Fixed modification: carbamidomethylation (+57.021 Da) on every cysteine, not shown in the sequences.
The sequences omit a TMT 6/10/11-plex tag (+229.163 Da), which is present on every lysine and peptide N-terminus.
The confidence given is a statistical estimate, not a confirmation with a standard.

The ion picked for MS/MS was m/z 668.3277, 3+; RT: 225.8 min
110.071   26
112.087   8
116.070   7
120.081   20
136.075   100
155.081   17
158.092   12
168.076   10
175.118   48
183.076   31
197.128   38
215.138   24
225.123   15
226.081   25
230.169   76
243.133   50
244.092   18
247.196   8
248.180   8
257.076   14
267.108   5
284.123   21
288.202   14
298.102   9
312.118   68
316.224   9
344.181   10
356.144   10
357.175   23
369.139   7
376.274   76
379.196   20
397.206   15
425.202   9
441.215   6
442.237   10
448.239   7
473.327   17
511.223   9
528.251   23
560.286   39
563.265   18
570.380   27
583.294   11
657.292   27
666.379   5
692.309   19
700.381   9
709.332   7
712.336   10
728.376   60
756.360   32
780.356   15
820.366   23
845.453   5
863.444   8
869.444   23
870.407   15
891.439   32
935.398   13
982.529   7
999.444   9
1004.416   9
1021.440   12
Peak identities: y1 (175.118), y3 (441.215), y4 (528.251), y5 (657.292), y6 (756.360), y7 (869.444), y8 (982.529), b1 (448.239), b2 (563.265), b3 (692.309), b4 (820.366), b6 (1021.440), y1-NH3 (158.092), y4-NH3 (511.223), y12-NH3²⁺ (712.336), b6-NH3 (1004.416), Imm-H (110.071), Imm-R-NH3 (112.087), tag ion (230.169)
Putative peptide: W(+31.99)DEQNSLLVESHER
Confidence: highly likely
Modifications: dioxidation on W1 | Elemental formula: C82[13C]4H132N23[15N]O31 | Calculated mass: 2001.9595 Da | Error: +0.9 ppm | Matched intensity: 29% | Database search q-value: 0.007 | Protein's organism: Chlamydomonas reinhardtii

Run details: Derived from Chlamydomonas reinhardtii. Sample details: method: TMT 6-plex, Q Exactive Plus. Protease used: trypsin. MS/MS fragmentation: HCD.